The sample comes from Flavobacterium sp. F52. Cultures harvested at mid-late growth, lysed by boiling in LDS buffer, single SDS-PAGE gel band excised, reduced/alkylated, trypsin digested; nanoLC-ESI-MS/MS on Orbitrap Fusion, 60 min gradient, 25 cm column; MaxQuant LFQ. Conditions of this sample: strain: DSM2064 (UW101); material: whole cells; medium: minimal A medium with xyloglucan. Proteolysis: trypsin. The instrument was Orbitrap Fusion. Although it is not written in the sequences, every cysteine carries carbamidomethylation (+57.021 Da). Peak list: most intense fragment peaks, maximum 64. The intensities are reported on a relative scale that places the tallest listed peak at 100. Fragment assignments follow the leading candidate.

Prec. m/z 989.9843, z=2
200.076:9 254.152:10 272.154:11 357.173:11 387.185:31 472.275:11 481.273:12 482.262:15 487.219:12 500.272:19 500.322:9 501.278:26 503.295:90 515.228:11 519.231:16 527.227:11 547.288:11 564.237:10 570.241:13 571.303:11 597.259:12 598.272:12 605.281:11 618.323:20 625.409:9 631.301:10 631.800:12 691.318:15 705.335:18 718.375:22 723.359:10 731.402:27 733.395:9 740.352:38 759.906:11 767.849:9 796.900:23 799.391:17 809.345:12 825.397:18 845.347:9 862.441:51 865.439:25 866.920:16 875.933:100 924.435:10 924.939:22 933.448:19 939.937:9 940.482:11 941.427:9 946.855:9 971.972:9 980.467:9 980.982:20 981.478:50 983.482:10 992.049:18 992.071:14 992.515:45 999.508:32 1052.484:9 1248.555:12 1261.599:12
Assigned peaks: 357.173 int. LDQ; 387.185 b4; 472.275 a5; 482.262 b5-18; 500.272 b5; 503.295 y4; 571.303 b6; 618.323 y5; 631.301 y10^2; 631.800 y10^2+i; 718.375 b7; 731.402 y6; 740.352 y12^2; 796.900 y13^2; 825.397 y14^2; 862.441 y7; 865.439 b8; 866.920 y15-18^2; 875.933 y15^2; 924.435 y16-18^2; 924.939 y16-17^2; 933.448 y16^2; 980.467 b9; 980.982 parent-18^2; 981.478 parent-17^2; 999.508 y8; 1248.555 b11; 1261.599 y10
Peptide matches:
* IDTGIAFFDHMLDQISR (confidence 99%)
Monoisotopic mass: 1977.9618 Da | Error: -3.9 ppm | Explained intensity: 62% | Bond coverage: 13 of 16 | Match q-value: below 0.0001 | Source protein: Histidine biosynthesis bifunctional protein HisB (hisB, A0ABY0LNE9) | Residues: 215-231 | Neutral mass: 1977.954 Da | Stretches of unproven order: Q14-R17